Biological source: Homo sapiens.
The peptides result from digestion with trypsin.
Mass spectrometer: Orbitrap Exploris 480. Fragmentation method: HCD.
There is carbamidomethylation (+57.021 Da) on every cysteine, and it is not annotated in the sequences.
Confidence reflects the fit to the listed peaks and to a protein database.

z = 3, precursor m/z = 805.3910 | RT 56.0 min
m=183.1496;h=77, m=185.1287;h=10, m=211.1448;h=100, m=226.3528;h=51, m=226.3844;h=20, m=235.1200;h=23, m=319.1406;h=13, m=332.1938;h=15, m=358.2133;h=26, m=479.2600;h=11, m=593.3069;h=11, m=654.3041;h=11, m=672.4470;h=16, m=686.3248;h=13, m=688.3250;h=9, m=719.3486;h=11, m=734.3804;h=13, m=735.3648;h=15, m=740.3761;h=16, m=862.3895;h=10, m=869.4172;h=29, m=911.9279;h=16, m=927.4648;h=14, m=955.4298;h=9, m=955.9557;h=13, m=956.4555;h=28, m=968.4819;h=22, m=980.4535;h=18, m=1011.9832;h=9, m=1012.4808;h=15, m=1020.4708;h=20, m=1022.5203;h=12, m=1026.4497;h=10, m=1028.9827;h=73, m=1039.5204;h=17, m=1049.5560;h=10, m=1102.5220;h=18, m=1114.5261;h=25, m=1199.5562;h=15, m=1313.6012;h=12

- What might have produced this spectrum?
  PLFPHVLCHNCAVEFNFGQK
Probability correct: 0.99
Alternative assignments: -

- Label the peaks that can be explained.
  183.1496 → a2
211.1448 → b2
235.1200 → int(PH)
319.1406 → int(NFG)
332.1938 → y3
358.2133 → b3
479.2600 → y4
593.3069 → y5
686.3248 → y17^3
688.3250 → b11^2
740.3761 → y6
862.3895 → y14^2
869.4172 → y7
911.9279 → y15^2
968.4819 → y8
980.4535 → y16^2
1020.4708 → y17-NH3^2
1028.9827 → y17^2
1039.5204 → y9
1102.5220 → y18^2
1199.5562 → y10
1313.6012 → y11